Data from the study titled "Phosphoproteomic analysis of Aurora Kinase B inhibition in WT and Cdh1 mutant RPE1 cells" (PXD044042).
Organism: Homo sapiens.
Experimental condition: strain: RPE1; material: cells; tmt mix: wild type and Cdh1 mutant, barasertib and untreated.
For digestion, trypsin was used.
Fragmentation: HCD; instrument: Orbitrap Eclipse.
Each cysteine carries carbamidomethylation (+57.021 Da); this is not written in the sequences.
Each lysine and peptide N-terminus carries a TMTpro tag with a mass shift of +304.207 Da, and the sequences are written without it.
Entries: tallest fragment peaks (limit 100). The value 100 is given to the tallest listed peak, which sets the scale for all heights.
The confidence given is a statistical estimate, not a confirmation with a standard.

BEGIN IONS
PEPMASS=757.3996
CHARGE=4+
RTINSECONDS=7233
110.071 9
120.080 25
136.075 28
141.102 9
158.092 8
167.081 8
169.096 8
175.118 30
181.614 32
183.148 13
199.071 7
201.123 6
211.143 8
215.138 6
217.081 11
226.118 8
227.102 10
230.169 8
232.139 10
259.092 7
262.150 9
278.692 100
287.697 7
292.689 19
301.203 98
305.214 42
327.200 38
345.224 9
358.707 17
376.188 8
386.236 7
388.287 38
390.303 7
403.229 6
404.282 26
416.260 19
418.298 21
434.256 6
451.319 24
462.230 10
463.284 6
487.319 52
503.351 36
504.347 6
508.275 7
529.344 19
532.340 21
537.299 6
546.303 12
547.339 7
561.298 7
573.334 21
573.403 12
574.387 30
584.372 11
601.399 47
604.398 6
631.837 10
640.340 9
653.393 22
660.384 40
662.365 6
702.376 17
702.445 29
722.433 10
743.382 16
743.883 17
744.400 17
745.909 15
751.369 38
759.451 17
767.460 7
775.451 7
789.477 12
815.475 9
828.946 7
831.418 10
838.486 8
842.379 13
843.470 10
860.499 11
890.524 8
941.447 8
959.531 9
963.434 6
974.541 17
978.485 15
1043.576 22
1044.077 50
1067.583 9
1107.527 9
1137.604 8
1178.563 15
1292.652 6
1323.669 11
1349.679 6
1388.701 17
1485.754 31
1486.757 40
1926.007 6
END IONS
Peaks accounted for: 175.118 is y1 | 403.229 is y3 | 573.334 is y5 | 702.376 is y6 | 831.418 is y7 | 978.485 is y8 | 1107.527 is y9 | 1178.563 is y10 | 1388.701 is y12 | 1485.754 is y13 | 743.382 is y13^2 | 959.531 is y14^2 | 1043.576 is y16^2 | 418.298 is b1 | 842.379 is b4 | 941.447 is b5 | 158.092 is y1-NH3 | 487.319 is b2-H3PO4 | 584.372 is b3-H3PO4 | 744.400 is b4-H3PO4 | 843.470 is b5-H3PO4 | 722.433 is b8-H3PO4^2 | 390.303 is a1 | 508.275 is internal PPLAE | 601.399 is internal PAK | 120.080 is imm(F) | 305.214 is intact tag | 743.883 is y13^2 13C | 1044.077 is y16^2 13C | 1486.757 is y13 13C
First choice: LS(ph)PCVPAKPPLAEFEEGLLDR - 0.99
Calculated monoisotopic mass: 3025.5845 Da
Intensity explained: 35%
Bond coverage: 14 of 20
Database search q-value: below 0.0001
Protein match: NGFI-A-binding protein 2 (NAB2, Q15742)
Location: 478-498
Organism: Homo sapiens
Stretches of unproven order: S2-C4, P6-A7, P10-L11, G17-L18, L19-D20